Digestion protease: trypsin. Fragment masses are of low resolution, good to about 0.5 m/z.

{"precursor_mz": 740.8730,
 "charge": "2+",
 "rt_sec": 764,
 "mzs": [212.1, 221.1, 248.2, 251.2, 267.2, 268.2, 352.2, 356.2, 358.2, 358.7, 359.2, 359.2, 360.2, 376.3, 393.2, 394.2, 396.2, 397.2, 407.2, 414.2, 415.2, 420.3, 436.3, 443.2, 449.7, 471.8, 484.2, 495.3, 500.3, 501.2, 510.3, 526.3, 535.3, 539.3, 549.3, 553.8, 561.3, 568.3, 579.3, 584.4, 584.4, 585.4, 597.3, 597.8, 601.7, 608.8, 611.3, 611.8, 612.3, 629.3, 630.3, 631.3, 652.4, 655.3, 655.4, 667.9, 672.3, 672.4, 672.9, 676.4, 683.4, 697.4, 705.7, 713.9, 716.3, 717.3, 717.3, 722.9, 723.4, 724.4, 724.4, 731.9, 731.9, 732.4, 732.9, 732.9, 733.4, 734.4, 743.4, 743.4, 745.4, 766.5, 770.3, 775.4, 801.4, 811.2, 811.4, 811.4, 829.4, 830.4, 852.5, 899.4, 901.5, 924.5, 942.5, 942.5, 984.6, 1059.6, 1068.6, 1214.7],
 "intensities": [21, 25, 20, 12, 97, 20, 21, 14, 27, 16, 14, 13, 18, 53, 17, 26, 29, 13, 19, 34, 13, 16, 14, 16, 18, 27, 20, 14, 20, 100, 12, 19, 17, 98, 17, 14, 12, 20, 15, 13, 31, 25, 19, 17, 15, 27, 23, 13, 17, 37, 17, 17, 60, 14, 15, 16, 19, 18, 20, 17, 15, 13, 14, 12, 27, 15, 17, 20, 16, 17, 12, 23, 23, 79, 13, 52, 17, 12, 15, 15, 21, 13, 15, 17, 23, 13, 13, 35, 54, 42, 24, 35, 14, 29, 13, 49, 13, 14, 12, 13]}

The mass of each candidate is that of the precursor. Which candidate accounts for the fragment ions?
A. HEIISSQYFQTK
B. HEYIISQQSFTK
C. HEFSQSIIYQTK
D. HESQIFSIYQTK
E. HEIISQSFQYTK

The answer is C.

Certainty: 99%
Matched peaks:
248.2: y2
376.3: y3
539.3: y4
652.4: y5
852.5: y7
1214.7: y10
672.3: y11(2+)
267.2: b2
414.2: b3
501.2: b4
629.3: b5
716.3: b6
829.4: b7
942.5: b8
358.2: y3-H2O
396.2: b3-H2O
611.3: b5-H2O
811.4: b7-H2O
924.5: b8-H2O
731.9: parent-H2O(2+)
415.2: b3 13C
630.3: b5 13C
717.3: b6 13C